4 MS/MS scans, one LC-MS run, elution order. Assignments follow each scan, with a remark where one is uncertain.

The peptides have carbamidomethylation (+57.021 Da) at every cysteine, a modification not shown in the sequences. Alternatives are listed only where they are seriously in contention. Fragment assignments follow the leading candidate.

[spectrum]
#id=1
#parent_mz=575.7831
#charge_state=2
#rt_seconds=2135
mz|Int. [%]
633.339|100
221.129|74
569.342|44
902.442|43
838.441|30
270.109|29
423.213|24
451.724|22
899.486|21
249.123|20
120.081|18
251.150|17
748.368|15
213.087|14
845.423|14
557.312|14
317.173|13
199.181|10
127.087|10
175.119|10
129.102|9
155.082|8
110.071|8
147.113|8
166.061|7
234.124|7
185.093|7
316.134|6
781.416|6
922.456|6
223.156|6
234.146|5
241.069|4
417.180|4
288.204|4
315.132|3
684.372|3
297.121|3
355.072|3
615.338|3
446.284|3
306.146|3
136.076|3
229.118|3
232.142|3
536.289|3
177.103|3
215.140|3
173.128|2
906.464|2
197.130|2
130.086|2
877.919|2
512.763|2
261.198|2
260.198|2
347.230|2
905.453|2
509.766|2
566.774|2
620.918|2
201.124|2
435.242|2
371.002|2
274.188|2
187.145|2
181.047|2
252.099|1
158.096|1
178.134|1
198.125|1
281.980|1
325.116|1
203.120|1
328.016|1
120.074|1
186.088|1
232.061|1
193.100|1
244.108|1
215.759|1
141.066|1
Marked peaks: {"120.081": "immonium F", "127.087": "int(GP-CO)", "155.082": "int(GP)", "175.119": "y_1+", "185.093": "int(PD-CO)", "213.087": "int(PD)", "221.129": "a_2+", "249.123": "b_2+", "270.109": "int(GPD)", "288.204": "y_2+", "306.146": "b_3+", "317.173": "y_5++", "417.180": "int(FGPD)", "423.213": "y_7++", "435.242": "y_3+", "451.724": "y_8++", "536.289": "y_4+", "566.774": "precursor-H2O++", "569.342": "y_5-CH4SO+", "615.338": "y_5-H2O+", "633.339": "y_5+", "684.372": "y_6-CH4SO+", "748.368": "y_6+", "838.441": "y_8-CH4SO+", "845.423": "y_7+", "902.442": "y_8+"}
Best hit: TFGPDPTM[Oxidation]IR - confident
Calculated mass: 1149.5488 Da
Matched intensity: 71%
Source protein: CCN family member 2 (CCN2, P29279)
Order not fixed by the main ion series: T1-F2

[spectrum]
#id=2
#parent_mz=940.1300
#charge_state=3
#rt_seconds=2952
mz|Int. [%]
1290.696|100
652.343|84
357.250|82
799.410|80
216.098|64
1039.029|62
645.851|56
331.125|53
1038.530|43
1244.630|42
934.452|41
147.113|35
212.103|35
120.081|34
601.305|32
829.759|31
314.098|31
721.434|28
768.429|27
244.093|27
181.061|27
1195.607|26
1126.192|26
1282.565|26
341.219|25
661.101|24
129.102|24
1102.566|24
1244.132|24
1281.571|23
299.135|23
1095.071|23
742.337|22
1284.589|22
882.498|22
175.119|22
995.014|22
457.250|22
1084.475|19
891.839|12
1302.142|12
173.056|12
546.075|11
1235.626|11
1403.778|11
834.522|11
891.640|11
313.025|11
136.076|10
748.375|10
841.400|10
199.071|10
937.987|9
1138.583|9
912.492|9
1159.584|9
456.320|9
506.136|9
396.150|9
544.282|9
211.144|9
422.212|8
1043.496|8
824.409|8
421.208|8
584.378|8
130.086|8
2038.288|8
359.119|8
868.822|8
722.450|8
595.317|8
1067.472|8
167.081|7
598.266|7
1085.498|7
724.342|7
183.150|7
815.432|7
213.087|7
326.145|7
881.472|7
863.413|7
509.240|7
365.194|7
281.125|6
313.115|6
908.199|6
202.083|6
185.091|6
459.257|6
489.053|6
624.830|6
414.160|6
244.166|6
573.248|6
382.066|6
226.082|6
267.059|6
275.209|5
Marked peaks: {"129.102": "y_1-H2O+", "130.086": "y_1-NH3+", "147.113": "y_1+", "199.071": "b_2-NH3+", "216.098": "b_2+", "281.125": "int(PNS-H2O)", "299.135": "int(PNS)", "313.115": "b_3-H2O+", "314.098": "b_3-NH3+", "326.145": "int(PNN)", "331.125": "b_3+", "357.250": "y_3+", "359.119": "int(DQD)", "365.194": "int(HQV)", "414.160": "int(DPNS)", "456.320": "y_4+", "584.378": "y_5+", "645.851": "y_11++", "721.434": "y_6+", "742.337": "b_7+", "815.432": "y_14-NH3++", "829.759": "y_22+++", "834.522": "y_7+", "937.987": "y_16++", "995.014": "y_17++", "1038.530": "y_18++", "1039.029": "y_18++ isotope", "1095.071": "y_19++", "1138.583": "y_20++", "1195.607": "y_21++", "1235.626": "y_22-NH3++", "1244.132": "y_22++", "1244.630": "y_22++ isotope", "1281.571": "b_12-H2O+", "1282.565": "b_12-NH3+", "1290.696": "y_11+", "1403.778": "y_12+"}
Best hit: SQDPNSLSNLDQDLPNNMIHQVPIK at M+1 - possible or SQDPN[Deamidated]SLSNLDQDLPNNMIHQVPIK - unlikely
Source protein: UDP-glucose:glycoprotein glucosyltransferase 1 (UGGT1, Q9NYU2)

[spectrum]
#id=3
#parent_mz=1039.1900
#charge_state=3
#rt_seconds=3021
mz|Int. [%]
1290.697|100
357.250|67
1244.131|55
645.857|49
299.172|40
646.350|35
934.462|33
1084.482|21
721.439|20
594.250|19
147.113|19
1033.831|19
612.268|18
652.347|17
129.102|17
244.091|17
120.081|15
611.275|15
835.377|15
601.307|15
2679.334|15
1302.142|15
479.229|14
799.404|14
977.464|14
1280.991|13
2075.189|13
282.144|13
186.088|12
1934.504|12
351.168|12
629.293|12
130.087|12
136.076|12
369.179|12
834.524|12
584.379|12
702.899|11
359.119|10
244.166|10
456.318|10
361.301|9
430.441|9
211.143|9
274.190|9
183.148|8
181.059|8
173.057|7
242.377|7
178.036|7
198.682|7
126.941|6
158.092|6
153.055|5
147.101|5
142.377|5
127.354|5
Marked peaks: {"129.102": "y_1-H2O+", "130.087": "y_1-NH3+", "147.113": "y_1+", "158.092": "a_2+", "183.148": "int(LP-CO)", "186.088": "b_2+", "211.143": "int(LP)", "244.091": "int(QD)", "282.144": "b_3-NH3+", "299.172": "b_3+", "357.250": "y_3+", "359.119": "int(DQD)", "369.179": "b_4-NH3+", "456.318": "y_4+", "584.379": "y_5+", "611.275": "b_6-H2O+", "612.268": "b_6-NH3+", "629.293": "b_6+", "645.857": "y_11++", "721.439": "y_6+", "834.524": "y_7+", "1244.131": "y_22++", "1290.697": "y_11+"}
Best hit: QGLSQDPNSLSNLDQDLPNNMIHQVPIK - probable
Calculated mass: 3114.5404 Da
Matched intensity: 56%
Source protein: UDP-glucose:glycoprotein glucosyltransferase 1 (UGGT1, Q9NYU2)
Order not fixed by the main ion series: Q1-G2, S4-D6, P7-L17, P18-M21, P26-I27

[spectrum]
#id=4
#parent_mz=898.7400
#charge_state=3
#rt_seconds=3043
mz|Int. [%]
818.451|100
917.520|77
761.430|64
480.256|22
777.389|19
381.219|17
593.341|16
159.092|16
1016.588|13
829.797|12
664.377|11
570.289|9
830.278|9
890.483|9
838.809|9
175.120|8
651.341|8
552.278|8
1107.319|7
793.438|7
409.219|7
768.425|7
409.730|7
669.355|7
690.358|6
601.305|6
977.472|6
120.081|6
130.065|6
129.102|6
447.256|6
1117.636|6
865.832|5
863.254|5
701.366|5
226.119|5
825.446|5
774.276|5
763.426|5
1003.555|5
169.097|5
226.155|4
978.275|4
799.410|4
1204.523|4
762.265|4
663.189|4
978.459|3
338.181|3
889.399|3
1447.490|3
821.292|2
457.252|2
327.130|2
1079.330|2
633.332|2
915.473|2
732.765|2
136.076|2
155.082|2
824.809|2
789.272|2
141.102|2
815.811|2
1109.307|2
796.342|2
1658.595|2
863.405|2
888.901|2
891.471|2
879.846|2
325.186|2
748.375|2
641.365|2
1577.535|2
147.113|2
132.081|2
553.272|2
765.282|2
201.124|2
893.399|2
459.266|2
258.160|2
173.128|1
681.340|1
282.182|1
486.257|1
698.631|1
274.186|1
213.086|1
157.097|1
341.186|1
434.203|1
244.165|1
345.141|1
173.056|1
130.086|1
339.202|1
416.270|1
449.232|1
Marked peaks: {"129.102": "int(VG-CO)", "136.076": "immonium Y", "141.102": "int(PA-CO)", "155.082": "int(GP)", "157.097": "int(VG)", "159.092": "immonium W", "169.097": "int(PA)", "173.128": "int(TV-CO)", "175.120": "y_1+", "201.124": "int(TV)", "226.119": "int(GPA)", "226.155": "int(PK)", "282.182": "int(PAL)", "325.186": "int(VGPA)", "327.130": "int(DQT-H2O)", "338.181": "y_2+", "339.202": "int(GPAL)", "345.141": "int(DQT)", "381.219": "y_7++", "409.219": "y_3+", "409.730": "y_8++", "459.266": "y_9++", "480.256": "y_4+", "570.289": "int(PKDQT)", "593.341": "y_5+", "664.377": "y_6+", "669.355": "int(PKDQTV)", "761.430": "y_7+", "793.438": "y_15++", "818.451": "y_8+", "915.473": "y_17++", "917.520": "y_9+", "1016.588": "y_10+", "1117.636": "y_11+"}
Best hit: CEEWVCDEPKDQTVVGPALAAYR at M+1 - probable
Calculated mass: 2692.2261 Da
Matched intensity: 63%
Source protein: CCN family member 2 (CCN2, P29279)
Order not fixed by the main ion series: C1-C6, D7-E8, P9-Q12

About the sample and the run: Organism of origin: Homo sapiens. Fragmentation was done with HCD.